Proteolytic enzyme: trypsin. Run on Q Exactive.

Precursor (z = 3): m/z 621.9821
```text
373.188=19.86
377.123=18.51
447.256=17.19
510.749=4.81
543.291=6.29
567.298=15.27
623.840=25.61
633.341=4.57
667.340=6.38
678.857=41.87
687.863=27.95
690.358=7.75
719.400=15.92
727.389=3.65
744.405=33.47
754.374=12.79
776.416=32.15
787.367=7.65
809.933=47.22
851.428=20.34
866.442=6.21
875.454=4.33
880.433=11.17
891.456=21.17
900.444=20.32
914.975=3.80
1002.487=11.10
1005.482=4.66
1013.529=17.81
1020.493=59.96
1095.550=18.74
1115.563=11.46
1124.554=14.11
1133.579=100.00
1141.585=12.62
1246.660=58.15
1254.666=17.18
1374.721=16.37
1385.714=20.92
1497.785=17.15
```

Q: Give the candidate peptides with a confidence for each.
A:
1. NMMLQILEDGRLTDSK: 0.99

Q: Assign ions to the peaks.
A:
373.188: int(MLQ)
510.749: y9++
567.298: y10++
623.840: y11++
678.857: y12-H2O++
687.863: y12++
719.400: y6+
744.405: y13++
776.416: y7+
809.933: y14++
866.442: y15-H2O++
875.454: y15++
891.456: y8+
1002.487: y9-H2O+
1020.493: y9+
1115.563: y10-H2O+
1133.579: y10+
1246.660: y11+
1374.721: y12+
1497.785: b13-H2O+